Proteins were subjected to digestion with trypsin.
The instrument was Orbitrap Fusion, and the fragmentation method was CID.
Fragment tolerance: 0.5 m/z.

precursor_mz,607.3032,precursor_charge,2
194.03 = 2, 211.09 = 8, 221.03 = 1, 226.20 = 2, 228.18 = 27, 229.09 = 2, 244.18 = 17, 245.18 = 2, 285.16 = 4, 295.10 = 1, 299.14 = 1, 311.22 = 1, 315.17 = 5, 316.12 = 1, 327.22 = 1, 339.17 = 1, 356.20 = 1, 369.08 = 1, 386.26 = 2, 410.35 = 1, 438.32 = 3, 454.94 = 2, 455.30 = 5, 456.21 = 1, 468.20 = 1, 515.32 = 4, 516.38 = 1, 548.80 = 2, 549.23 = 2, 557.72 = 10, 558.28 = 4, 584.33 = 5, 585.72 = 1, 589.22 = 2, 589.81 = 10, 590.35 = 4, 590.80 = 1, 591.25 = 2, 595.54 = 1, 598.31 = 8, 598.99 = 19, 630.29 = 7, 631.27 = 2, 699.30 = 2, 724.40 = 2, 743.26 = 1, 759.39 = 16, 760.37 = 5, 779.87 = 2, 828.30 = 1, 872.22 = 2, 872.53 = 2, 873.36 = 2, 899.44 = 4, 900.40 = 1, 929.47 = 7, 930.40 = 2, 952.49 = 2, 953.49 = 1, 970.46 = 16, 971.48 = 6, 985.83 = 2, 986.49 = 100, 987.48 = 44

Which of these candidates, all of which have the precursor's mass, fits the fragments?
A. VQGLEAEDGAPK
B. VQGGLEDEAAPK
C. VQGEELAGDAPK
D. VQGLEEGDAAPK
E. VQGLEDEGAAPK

B, namely VQGGLEDEAAPK.

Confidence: confident
Fragment ions: {"b2-NH3": 211.09, "b2": 228.18, "y2": 244.18, "b3": 285.16, "y3": 315.17, "y4": 386.26, "b5-NH3": 438.32, "b5": 455.30, "b5 isotope": 456.21, "y5": 515.32, "y5 isotope": 516.38, "y11-H2O++": 548.80, "y11++": 557.72, "b6": 584.33, "prec-H2O++": 598.31, "y6": 630.29, "y6 isotope": 631.27, "b7": 699.30, "y7": 759.39, "y7 isotope": 760.37, "b9": 899.44, "b9 isotope": 900.40, "y9": 929.47, "y9 isotope": 930.40, "b10": 970.46, "b10 isotope": 971.48, "y10": 986.49, "y10 isotope": 987.48}